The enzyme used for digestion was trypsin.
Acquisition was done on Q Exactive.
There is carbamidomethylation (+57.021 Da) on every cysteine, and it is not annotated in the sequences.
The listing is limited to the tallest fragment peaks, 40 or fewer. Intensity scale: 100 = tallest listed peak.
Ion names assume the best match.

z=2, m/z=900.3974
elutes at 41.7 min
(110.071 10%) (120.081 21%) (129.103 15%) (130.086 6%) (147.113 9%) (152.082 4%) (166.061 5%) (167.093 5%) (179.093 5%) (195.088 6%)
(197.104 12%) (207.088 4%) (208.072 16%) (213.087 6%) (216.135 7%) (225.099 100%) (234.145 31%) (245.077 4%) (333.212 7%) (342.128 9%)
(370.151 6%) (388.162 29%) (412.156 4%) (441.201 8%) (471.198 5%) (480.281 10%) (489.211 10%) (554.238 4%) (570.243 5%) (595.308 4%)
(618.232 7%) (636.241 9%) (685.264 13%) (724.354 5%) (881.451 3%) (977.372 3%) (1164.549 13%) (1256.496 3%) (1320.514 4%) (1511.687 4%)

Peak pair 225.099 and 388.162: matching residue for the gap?
gap=163.063; residue=tyrosine (Y); residue mass=163.063

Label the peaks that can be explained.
{"imm. H": 110.071, "imm. F": 120.081, "y1-H2O": 129.103, "y1-NH3": 130.086, "y1": 147.113, "a2": 197.104, "b2-H2O": 207.088, "PD internal": 213.087, "y2-H2O": 216.135, "b2": 225.099, "y2": 234.145, "DE internal": 245.077, "y3": 333.212, "PDE internal": 342.128, "b3-H2O": 370.151, "b3": 388.162, "YTM[+15.9949] internal": 412.156, "PDEV internal": 441.201, "b4-H2O": 471.198, "y4": 480.281, "b4": 489.211, "PDEVE internal": 570.243, "y5": 595.308, "b5-H2O": 618.232, "b5": 636.241, "PDEVED internal": 685.264, "y6": 724.354, "b8": 977.372, "y10": 1164.549, "b11": 1320.514, "y13-CH4SO": 1511.687}

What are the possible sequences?
1) SHYTM[+15.9949]PDEVEDFVSK: 99%

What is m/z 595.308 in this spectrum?
Peak at m/z 595.308, assigned y5: the last 5 residues (DFVSK), charge 1+.

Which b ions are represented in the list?
b2, b3, b4, b5, b8 and b11.

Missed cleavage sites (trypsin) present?
No missed sites.

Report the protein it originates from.
Class II fructose-1,6-bisphosphate aldolase (fba, A0A0B7GVL6, Treponema phagedenis), residues 163 to 177.